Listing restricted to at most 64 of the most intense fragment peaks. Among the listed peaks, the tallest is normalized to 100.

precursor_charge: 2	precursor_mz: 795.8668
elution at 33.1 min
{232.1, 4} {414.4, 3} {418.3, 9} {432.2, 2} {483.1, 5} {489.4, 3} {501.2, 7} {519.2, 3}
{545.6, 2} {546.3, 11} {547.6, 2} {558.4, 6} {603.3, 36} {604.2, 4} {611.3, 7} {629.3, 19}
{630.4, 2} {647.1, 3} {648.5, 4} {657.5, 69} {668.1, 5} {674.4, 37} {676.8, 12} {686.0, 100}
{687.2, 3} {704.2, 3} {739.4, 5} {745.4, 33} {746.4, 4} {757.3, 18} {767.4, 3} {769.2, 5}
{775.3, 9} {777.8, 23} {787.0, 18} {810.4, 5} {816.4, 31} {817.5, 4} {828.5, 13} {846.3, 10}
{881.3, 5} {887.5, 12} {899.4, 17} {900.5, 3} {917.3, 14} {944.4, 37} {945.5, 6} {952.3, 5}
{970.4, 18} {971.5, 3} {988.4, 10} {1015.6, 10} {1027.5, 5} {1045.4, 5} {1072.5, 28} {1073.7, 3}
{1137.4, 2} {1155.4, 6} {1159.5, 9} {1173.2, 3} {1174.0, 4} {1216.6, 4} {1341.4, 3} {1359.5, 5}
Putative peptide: YGPGGGSGAAAAAAGADGGR
How sure: uncertain
Close rivals: YGPGGGSAGAAAAAGADGGR, uncertain
The order of two neighbouring residues is in doubt.
Measured neutral mass: 1589.719 Da
Fragment matches (best match):
{232.1, 4}(y2) {414.4, 3}(b5-H2O) {418.3, 9}(unassigned) {432.2, 2}(b5) {483.1, 5}(unassigned) {489.4, 3}(b6) {501.2, 7}(unassigned) {519.2, 3}(unassigned)
{545.6, 2}(unassigned) {546.3, 11}(unassigned) {547.6, 2}(unassigned) {558.4, 6}(b7-H2O) {603.3, 36}(y7) {604.2, 4}(y7 iso1) {611.3, 7}(unassigned) {629.3, 19}(unassigned)
{630.4, 2}(unassigned) {647.1, 3}(unassigned) {648.5, 4}(unassigned) {657.5, 69}(unassigned) {668.1, 5}(unassigned) {674.4, 37}(y8) {676.8, 12}(y18-H2O²⁺) {686.0, 100}(y18²⁺)
{687.2, 3}(unassigned) {704.2, 3}(b9) {739.4, 5}(unassigned) {745.4, 33}(y9) {746.4, 4}(y9 iso1) {757.3, 18}(b10-H2O) {767.4, 3}(unassigned) {769.2, 5}(unassigned)
{775.3, 9}(b10) {777.8, 23}(unassigned) {787.0, 18}(precursor-H2O²⁺) {810.4, 5}(unassigned) {816.4, 31}(y10) {817.5, 4}(y10 iso1) {828.5, 13}(b11-H2O) {846.3, 10}(b11)
{881.3, 5}(unassigned) {887.5, 12}(y11) {899.4, 17}(b12-H2O) {900.5, 3}(b12-H2O iso1) {917.3, 14}(b12) {944.4, 37}(unassigned) {945.5, 6}(unassigned) {952.3, 5}(unassigned)
{970.4, 18}(b13-H2O) {971.5, 3}(b13-H2O iso1) {988.4, 10}(b13) {1015.6, 10}(y13) {1027.5, 5}(unassigned) {1045.4, 5}(unassigned) {1072.5, 28}(unassigned) {1073.7, 3}(unassigned)
{1137.4, 2}(unassigned) {1155.4, 6}(unassigned) {1159.5, 9}(y15) {1173.2, 3}(unassigned) {1174.0, 4}(unassigned) {1216.6, 4}(y16) {1341.4, 3}(unassigned) {1359.5, 5}(b18)

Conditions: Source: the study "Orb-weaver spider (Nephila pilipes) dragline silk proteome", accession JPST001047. Source organism: Nephila pilipes. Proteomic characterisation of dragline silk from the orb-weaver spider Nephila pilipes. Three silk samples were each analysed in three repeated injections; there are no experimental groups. Recorded for this sample: material: dragline silk. The protease here was trypsin. The data come from LTQ Orbitrap. Fragment masses are of low resolution, good to about 0.5 m/z.